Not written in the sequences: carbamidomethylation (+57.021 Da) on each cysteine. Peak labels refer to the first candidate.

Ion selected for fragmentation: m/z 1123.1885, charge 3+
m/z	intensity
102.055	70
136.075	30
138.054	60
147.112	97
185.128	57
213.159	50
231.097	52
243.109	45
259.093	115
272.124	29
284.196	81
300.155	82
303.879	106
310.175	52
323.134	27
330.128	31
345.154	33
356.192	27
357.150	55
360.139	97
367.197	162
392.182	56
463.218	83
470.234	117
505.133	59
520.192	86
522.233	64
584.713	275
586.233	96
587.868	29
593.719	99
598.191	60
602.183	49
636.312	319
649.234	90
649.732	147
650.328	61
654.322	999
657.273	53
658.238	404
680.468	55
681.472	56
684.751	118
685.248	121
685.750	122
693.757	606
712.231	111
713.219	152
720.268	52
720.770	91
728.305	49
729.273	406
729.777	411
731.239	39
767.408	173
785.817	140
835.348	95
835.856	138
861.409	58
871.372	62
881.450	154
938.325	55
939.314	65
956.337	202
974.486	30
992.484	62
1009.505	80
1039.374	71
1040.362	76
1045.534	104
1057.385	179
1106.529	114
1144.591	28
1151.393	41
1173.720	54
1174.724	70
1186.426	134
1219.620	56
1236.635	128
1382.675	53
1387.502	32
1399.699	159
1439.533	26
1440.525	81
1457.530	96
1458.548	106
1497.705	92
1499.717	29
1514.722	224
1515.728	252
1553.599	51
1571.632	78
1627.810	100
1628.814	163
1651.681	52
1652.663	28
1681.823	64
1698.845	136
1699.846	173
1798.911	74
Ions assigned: 147.112: y1 +K, 310.175: y2 +Y, 367.197: y3 +G, 654.322: y5 +PW(kyn), 767.408: y6 +L, 881.450: y7 +N, 1009.505: y8 +Q, 1236.635: y10 +IN, 1399.699: y11 +Y, 1514.722: y12 +D, 1627.810: y13 +I, 1698.845: y14 +A, 956.337: b8, 1057.385: b9 +T, 1186.426: b10 +E, 1457.530: b13 +EAA, 992.484: y8-NH3, 1106.529: y9-NH3, 1382.675: y11-NH3, 1497.705: y12-NH3, 1681.823: y14-NH3, 323.134: b3-NH3, 598.191: b5-NH3, 712.231: b6-H2O, 713.219: b6-NH3, 938.325: b8-H2O, 939.314: b8-NH3, 1039.374: b9-H2O, 1040.362: b9-NH3, 1439.533: b13-H2O, 1440.525: b13-NH3, 1553.599: b14-NH3, 1651.681: b15-H2O, 1652.663: b15-NH3, 272.124: int EAA, 284.196: int ALV, 300.155: int AID, 330.128: int EEA, 345.154: int PW(kyn)G, 356.192: int INQ, 357.150: int NQN, 360.139: int ETE, 392.182: int IDY, 463.218: int AIDY, 470.234: int INQN, 505.133: int NCDD, 586.233: int PETEE, 602.183: int PNCDD, 657.273: int PETEEA, 102.055: imm E, 136.075: imm Y, 1515.728: y12 M+1, 1628.814: y13 M+1, 1699.846: y14 M+1
Call: QPNCDDPETEEAALVAIDYINQNLPW(kyn)GYK (prob. 0.90)
PTMs: oxidation to kynurenine on W26
Calculated monoisotopic mass: 3366.5351 Da
Matched intensity: 53%
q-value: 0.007
Protein's organism: Homo sapiens
Order not shown by the fragments: Q1-E8, E11-A13, L14-V15, I20-N21, P25-W26

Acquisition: The specimen is from Homo sapiens. Experimental condition: material: right atrium biopsy; clinical group: mitral valve regurgitation; fraction: 3. For digestion, trypsin was used. Mass spectrometer: Q Exactive. Fragmentation method: HCD.